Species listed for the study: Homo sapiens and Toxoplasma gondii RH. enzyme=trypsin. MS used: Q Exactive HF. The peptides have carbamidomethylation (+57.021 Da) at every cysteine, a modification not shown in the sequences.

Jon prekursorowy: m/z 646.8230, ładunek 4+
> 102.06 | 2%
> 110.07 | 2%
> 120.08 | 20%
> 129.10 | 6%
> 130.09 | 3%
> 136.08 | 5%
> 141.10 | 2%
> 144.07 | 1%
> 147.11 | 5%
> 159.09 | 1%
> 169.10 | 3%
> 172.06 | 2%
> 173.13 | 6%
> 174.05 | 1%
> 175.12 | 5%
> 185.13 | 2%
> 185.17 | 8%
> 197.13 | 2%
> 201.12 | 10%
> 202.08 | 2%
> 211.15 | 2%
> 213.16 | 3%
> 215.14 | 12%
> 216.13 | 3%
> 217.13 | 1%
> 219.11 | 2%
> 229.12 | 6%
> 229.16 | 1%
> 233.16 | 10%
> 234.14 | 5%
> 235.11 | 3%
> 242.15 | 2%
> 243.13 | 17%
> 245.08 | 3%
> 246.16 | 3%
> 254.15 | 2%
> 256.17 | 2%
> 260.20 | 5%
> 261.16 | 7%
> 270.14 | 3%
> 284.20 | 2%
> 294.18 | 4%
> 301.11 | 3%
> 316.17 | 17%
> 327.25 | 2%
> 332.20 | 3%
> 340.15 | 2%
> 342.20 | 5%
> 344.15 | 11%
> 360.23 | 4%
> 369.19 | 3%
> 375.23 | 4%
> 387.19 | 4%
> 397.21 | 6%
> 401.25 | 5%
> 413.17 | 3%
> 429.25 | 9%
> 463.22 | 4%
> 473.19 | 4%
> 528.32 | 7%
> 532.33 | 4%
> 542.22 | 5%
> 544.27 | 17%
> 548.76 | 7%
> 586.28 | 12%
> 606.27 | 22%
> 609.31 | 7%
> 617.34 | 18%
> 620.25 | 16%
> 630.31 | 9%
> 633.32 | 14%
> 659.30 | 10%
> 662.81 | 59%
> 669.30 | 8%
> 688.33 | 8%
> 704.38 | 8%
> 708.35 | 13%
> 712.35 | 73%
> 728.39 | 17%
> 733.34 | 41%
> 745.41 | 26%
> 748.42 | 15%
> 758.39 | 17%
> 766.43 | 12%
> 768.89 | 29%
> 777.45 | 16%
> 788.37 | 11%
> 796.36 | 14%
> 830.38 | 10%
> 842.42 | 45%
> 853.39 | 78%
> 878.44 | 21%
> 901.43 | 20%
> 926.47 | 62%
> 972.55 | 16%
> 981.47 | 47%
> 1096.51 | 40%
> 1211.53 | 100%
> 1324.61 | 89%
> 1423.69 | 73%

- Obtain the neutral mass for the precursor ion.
  The neutral mass is 2583.263 Da, from (m/z − 1.00728) × 4.

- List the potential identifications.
  IEVEDFPAFIVIDDKGHDFYSK, 99%

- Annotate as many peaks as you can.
  102.06 = Imm-E | 110.07 = Imm-H | 120.08 = Imm-F | 129.10 = y1-H2O | 130.09 = y1-NH3 | 136.08 = Imm-Y | 141.10 = internal PA-CO | 147.11 = y1 | 169.10 = internal PA | 185.17 = internal IV-CO | 201.12 = internal EV-CO | 213.16 = internal IV | 215.14 = a2 | 216.13 = y2-H2O | 219.11 = internal AF | 229.12 = internal EV | 233.16 = internal FI-CO | 234.14 = y2 | 243.13 = b2 | 245.08 = internal ED | 261.16 = internal FI | 316.17 = internal FPA | 332.20 = internal AFI | 342.20 = b3 | 344.15 = internal VED | 360.23 = internal FIV | 397.21 = y3 | 429.25 = internal PAFI | 473.19 = internal EVED | 528.32 = internal PAFIV | 544.27 = y4 | 548.76 = y9^2+ | 586.28 = b5 | 606.27 = y10^2+ | 659.30 = y5 | 662.81 = y11^2+ | 712.35 = y12^2+ | 733.34 = b6 | 768.89 = y13^2+ | 796.36 = y6 | 830.38 = b7 | 842.42 = y14^2+ | 853.39 = y7 | 901.43 = b8 | 926.47 = y16^2+ | 981.47 = y8 | 1096.51 = y9 | 1211.53 = y10 | 1324.61 = y11 | 1423.69 = y12

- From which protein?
  Fumarate hydratase (TGVEG_267330, V5BD96, Toxoplasma gondii), residues 752 to 773 (shared; other genes: 1).

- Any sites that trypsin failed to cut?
  1, after K15.

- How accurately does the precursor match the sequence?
  m/z calculated: 646.8206. Resulting error: +3.7 ppm.

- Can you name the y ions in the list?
  y1, y2, y3, y4, y5, y6, y7, y8, y9, y10, y11, y12, y13, y14 and y16.